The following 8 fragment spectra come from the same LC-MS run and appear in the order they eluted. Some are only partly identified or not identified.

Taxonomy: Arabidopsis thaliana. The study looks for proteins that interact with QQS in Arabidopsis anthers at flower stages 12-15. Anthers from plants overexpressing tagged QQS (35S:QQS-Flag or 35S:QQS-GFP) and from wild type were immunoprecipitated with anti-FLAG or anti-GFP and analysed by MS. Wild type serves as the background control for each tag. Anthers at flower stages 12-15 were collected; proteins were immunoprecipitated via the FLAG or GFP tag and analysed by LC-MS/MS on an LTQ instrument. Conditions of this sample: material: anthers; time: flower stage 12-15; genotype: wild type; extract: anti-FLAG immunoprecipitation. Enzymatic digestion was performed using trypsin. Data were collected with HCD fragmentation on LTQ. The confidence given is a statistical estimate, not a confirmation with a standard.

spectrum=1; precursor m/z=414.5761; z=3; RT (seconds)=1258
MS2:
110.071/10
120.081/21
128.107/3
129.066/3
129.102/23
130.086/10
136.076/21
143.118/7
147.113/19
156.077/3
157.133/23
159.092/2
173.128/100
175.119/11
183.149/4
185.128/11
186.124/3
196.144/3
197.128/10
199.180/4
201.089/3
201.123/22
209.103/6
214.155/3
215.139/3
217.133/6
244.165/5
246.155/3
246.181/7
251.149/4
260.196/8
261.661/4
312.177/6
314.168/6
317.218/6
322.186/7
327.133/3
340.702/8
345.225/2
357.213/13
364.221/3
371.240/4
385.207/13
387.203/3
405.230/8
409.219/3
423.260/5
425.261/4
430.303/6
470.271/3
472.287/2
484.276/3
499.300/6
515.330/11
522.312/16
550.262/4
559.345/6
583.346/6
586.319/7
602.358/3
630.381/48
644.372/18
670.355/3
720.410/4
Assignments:
175.119,y1
312.177,y2
425.261,y3
261.661,y4++
201.123,b2
409.219,b4
720.410,b7
173.128,a2
244.165,a3
322.186,internal LAH
110.071,H immonium
Match: SLAHLPTPIHR, probability 85%
Monoisotopic mass: 1240.7040 Da

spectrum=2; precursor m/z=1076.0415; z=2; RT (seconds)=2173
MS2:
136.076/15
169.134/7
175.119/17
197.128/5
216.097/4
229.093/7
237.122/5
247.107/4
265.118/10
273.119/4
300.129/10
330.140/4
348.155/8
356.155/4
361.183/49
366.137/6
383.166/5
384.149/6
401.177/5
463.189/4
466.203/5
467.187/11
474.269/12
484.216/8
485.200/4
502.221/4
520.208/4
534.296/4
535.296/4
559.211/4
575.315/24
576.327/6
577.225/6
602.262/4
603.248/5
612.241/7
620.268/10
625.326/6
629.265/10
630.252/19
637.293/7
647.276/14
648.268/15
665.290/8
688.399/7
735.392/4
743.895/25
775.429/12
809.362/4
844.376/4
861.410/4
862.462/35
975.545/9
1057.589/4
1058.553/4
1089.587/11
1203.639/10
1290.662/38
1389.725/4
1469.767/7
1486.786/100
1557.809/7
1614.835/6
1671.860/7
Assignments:
175.119,y1
361.183,y3
474.269,y4
575.315,y5
688.399,y6
775.429,y7
862.462,y8
975.545,y9
1089.587,y10
1203.639,y11
1290.662,y12
1389.725,y13
1486.786,y14
743.895,y14++
1557.809,y15
1614.835,y16
1671.860,y17
265.118,b2
665.290,b7
861.410,b9
1469.767,y14-NH3
247.107,b2-H2O
348.155,b3-H2O
520.208,b5-NH3
577.225,b6-NH3
647.276,b7-H2O
648.268,b7-NH3
844.376,b9-NH3
237.122,a2
637.293,a7
169.134,internal PV-CO
197.128,internal PV
216.097,internal TN
229.093,internal NN
273.119,internal TNG
300.129,internal NGGA
330.140,internal TNGG
625.326,internal PVSNNI
136.076,Y immonium
Match: YTTNGGAPVSNNISSLTIGER, probability 99%
Monoisotopic mass: 2150.0604 Da

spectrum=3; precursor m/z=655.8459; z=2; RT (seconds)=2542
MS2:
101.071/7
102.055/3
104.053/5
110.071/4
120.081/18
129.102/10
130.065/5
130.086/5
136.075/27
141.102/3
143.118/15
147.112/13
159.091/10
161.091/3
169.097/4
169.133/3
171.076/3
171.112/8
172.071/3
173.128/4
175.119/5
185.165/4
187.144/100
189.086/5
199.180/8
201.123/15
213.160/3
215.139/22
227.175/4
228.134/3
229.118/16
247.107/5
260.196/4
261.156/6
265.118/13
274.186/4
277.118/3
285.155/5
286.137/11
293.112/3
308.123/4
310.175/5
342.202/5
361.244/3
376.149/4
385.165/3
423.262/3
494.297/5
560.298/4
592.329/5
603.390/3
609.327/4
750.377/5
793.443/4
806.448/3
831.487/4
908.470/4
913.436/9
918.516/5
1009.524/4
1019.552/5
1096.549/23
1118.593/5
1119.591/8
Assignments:
147.112,y1
310.175,y2
423.262,y3
494.297,y4
609.327,y5
793.443,y7
908.470,y8
1009.524,y9
1096.549,y10
215.139,b2
129.102,y1-H2O
130.086,y1-NH3
187.144,a2
161.091,internal ST-CO
171.076,internal ST-H2O
173.128,internal IS-CO
189.086,internal ST
201.123,internal IS
229.118,internal LD
136.075,Y immonium
Match: TISTDALDALYK, probability 99%
Monoisotopic mass: 1309.6765 Da

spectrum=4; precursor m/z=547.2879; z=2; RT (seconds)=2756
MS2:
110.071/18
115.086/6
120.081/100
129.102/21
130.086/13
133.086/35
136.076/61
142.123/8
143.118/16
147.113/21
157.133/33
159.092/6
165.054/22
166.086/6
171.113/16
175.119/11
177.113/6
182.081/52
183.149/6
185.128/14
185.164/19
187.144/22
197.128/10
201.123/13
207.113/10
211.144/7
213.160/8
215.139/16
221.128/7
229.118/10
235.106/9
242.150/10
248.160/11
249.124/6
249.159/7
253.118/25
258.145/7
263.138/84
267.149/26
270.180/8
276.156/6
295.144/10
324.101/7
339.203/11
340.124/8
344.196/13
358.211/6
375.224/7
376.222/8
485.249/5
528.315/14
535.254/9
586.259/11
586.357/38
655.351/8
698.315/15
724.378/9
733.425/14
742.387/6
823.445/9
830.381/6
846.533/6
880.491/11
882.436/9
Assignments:
182.081,y1
253.118,y2
235.106,b2
485.249,b4
655.351,b6
742.387,b7
724.378,b7-H2O
823.445,b8-H2O
207.113,a2
258.145,internal GLS
110.071,H immonium
120.081,F immonium
136.076,Y immonium
Match: FSLHGLSVAY, probability 90%
Monoisotopic mass: 1092.5604 Da

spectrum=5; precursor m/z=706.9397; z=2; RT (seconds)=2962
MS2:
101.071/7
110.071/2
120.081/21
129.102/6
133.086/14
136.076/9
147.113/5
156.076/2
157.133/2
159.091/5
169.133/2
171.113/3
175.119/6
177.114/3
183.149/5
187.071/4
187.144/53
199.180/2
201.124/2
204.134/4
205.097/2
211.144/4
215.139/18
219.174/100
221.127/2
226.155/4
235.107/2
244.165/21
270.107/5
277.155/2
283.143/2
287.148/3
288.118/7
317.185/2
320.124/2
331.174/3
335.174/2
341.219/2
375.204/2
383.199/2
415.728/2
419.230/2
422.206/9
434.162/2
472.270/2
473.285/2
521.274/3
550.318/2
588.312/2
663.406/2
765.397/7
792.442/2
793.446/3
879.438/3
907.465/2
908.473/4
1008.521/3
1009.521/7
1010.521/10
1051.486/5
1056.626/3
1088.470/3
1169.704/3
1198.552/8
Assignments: nothing assigned
Match: no confident match

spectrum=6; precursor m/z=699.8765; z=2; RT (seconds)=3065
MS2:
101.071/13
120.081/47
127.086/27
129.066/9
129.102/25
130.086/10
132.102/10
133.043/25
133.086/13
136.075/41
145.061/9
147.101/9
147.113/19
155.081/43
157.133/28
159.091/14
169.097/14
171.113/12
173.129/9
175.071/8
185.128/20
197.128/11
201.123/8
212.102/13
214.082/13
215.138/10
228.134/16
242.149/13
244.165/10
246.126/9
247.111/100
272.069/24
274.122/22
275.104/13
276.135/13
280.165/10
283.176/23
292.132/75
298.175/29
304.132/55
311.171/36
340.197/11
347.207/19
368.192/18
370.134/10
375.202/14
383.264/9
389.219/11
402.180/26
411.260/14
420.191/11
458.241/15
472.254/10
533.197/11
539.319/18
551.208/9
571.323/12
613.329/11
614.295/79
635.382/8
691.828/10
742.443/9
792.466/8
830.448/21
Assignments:
247.111,y2
304.132,y3
614.295,y7
171.113,b2
228.134,b3
375.202,b4
571.323,b6-H2O
347.207,a4
212.102,internal PGG
276.135,internal AGF
280.165,internal TPV-H2O
298.175,internal TPV
311.171,internal VPGG
368.192,internal PGGVG
389.219,internal AGFI
411.260,internal ITPV
120.081,F immonium
Match: VAGFITPVPGGVGPM, probability 85%
Monoisotopic mass: 1397.7377 Da

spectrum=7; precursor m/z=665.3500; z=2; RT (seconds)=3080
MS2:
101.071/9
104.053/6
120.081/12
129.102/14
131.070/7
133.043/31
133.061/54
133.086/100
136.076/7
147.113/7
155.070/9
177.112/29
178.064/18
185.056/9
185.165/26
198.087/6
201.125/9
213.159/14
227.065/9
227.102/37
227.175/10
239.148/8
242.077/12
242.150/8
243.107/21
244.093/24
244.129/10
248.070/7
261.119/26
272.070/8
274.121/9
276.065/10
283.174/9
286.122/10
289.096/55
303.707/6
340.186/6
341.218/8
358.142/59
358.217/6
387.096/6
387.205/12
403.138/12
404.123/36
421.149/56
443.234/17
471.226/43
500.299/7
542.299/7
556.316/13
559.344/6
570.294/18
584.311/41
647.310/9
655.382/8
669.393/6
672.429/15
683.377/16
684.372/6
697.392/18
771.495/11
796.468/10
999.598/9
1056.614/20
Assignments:
133.061,y1
261.119,y2
421.149,y3
647.310,y5
213.159,b2
570.294,b5
683.377,b6
796.468,b7
243.107,y2-H2O
244.093,y2-NH3
403.138,y3-H2O
404.123,y3-NH3
185.165,a2
542.299,a5
655.382,a6
340.186,internal LPE
358.142,internal PEM
358.217,internal MIL
387.205,internal LIC(cam)
471.226,internal LPEM
584.311,internal PEMIL
697.392,internal PEMILI
101.071,Q immonium
104.053,M immonium
133.043,C(cam) immonium
Match: VLPEMILIC(cam)QN, probability 99%
Monoisotopic mass: 1328.6832 Da

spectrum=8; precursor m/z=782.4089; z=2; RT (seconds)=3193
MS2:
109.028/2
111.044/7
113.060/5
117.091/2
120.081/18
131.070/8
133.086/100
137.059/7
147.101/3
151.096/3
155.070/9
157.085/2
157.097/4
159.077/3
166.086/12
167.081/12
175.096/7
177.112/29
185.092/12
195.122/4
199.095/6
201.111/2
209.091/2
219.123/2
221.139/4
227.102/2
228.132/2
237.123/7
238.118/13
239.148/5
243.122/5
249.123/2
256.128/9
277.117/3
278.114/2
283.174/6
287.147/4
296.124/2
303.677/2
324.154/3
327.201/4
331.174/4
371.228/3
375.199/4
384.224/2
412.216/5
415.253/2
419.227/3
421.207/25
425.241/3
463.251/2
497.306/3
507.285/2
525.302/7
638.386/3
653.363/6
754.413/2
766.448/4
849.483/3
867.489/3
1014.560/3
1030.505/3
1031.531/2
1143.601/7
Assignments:
166.086,y1
237.123,y2
324.154,y3
421.207,y4
412.216,b5
525.302,b6
638.386,b7
766.448,b8
867.489,b9
1014.560,b10
1143.601,b11
849.483,b9-H2O
384.224,a5
497.306,a6
228.132,internal GGL
238.118,internal PSA-H2O
256.128,internal PSA
120.081,F immonium
Match: IPSGGLLQTFEPSAF, probability 99%
Monoisotopic mass: 1562.7981 Da